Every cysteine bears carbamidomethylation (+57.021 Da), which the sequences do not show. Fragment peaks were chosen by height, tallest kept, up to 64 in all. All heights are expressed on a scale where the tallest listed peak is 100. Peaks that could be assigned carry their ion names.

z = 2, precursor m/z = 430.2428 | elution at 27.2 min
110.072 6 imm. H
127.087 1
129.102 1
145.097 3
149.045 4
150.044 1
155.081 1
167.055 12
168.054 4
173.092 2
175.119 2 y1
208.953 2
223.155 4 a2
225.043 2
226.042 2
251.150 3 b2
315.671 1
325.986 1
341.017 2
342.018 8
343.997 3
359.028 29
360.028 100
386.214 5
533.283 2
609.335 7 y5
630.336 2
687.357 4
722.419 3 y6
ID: HLTGYLR, probability 0.90
Elemental formula: C39H62N12O10
Mass error: -0.2 ppm
Share of listed intensity explained: 12%
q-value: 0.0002
Organism: Phaffia rhodozyma
Precursor neutral mass: 858.471 Da
Probable co-eluting peptide: TAGPFPNR/2 at m/z 430.22, with 173.092 -> b2 | 386.214 -> y3 | 533.283 -> y4 | 630.336 -> y5 | 687.357 -> y6

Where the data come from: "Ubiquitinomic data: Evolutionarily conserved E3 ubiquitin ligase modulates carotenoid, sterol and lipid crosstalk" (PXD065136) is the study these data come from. Species of origin: Phaffia rhodozyma. Digestion enzyme: trypsin. Acquisition: HCD on Q Exactive HF-X.